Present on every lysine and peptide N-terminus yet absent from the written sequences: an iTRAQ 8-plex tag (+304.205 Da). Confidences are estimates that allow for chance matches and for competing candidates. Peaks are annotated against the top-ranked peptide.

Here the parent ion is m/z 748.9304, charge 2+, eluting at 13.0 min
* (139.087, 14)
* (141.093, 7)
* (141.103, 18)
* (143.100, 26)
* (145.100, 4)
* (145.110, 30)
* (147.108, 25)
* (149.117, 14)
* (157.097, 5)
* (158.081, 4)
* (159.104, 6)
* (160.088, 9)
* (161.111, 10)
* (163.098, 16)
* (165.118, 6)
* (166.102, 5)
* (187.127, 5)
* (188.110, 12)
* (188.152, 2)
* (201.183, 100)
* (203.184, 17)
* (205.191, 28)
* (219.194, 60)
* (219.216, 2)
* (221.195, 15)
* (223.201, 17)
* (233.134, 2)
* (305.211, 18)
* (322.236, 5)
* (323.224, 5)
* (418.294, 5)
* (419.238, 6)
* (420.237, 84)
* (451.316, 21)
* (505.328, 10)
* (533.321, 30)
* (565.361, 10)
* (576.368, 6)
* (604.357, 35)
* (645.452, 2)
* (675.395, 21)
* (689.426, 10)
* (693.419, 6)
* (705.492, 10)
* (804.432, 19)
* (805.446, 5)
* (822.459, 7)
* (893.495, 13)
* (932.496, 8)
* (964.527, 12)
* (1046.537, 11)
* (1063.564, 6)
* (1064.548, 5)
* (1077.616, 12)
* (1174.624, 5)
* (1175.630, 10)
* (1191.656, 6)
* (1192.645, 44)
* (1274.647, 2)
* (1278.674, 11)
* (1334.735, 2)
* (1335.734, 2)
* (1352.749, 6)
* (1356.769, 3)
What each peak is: [(451.316, "y1"), (565.361, "y2"), (693.419, "y3"), (822.459, "y4"), (893.495, "y5"), (964.527, "y6"), (1077.616, "y7"), (420.237, "b1"), (533.321, "b2"), (604.357, "b3"), (675.395, "b4"), (804.432, "b5"), (932.496, "b6"), (1046.537, "b7"), (505.328, "a2"), (576.368, "a3"), (305.211, "whole tag")]
Suggested sequence: DLAAEQNK (secure)
Formula: C50[13C]14H109N17[15N]2O21
Calculated mass: 1495.8456 Da
Intensity explained: 34%
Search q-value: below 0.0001

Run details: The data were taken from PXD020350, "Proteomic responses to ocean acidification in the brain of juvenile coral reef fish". The sample material stems from Acanthochromis polyacanthus. Conditions of this sample: material: whole brain; time: juvenile, 5 weeks old; extract: protein, tryptic peptides, SCX fractionated; mixed channels: control and elevated CO2 (short-term, long-term, inter-generational) for sensitive and tolerant parental phenotypes. Proteolytic enzyme: trypsin. Acquisition was done on Q Exactive HF.